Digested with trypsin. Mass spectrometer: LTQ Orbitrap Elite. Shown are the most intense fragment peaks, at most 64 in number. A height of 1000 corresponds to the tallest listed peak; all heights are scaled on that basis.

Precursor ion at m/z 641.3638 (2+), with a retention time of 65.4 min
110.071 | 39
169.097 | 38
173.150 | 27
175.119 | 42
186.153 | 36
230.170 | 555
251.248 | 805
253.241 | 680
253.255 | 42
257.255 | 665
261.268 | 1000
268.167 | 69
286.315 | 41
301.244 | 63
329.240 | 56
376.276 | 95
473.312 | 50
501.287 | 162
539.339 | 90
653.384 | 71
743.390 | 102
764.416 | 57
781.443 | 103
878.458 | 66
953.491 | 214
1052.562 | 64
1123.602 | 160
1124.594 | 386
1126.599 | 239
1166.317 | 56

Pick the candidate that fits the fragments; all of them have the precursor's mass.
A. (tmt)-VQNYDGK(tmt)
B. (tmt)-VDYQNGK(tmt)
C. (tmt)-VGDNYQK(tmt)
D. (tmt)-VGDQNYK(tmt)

D, peptide (tmt)-VGDQNYK(tmt). Matching the b and y ions to the spectrum gives 3 for A, 3 for B, 5 for C and 8 for D.

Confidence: 99%
Fragment assignments: 230.170: cleaved tag; 301.244: a1; 329.240: b1; 376.276: y1; 501.287: b3; 539.339: y2; 653.384: y3; 743.390: b5; 764.416: y4-NH3; 781.443: y4; 878.458: y5-H2O; 953.491: y6